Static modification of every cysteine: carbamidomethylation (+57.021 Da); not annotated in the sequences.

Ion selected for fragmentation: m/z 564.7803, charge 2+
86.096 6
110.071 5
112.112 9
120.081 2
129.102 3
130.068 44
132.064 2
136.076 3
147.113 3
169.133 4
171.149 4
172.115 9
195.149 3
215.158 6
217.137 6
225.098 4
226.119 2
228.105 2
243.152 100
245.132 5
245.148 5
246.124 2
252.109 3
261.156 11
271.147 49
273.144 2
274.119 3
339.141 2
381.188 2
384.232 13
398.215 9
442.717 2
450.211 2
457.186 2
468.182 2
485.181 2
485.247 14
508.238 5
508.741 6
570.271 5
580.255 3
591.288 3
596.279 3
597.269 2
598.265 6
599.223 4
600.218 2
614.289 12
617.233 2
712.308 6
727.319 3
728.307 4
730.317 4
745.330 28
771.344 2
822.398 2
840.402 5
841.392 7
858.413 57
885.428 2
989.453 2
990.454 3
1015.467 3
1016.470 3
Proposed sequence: [+26.0157]-IMLMESHNK, 0.45; something unlisted, 0.55
Ions assigned:
ion	m/z
immonium L/I	86.10
immonium H	110.07
a1	112.11
y1-H2O	129.10
y1	147.11
int(ML-CO)	217.14
int(SH)	225.10
a2	243.15
int(ML)	245.13
int(HN)	252.11
y2	261.16
b2	271.15
int(SHN)	339.14
y3-NH3	381.19
b3	384.23
y3	398.22
int(ESHN)	468.18
int(MESH)	485.18
y4	485.25
y5-H2O	596.28
y5-NH3	597.27
y5	614.29
y6-H2O	727.32
y6-NH3	728.31
y6	745.33
y7-H2O	840.40
y7-NH3	841.39
y7	858.41
y8	989.45
y8 M+1	990.45

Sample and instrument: The biological material was derived from Prevotella intermedia ATCC 25611 = DSM 20706. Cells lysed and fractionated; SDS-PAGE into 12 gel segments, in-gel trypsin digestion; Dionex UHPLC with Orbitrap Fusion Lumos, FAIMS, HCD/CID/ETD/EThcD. Experimental condition: strain: ATCC 25611. Peptides were produced with trypsin as the protease. Instrument | Orbitrap Fusion Lumos.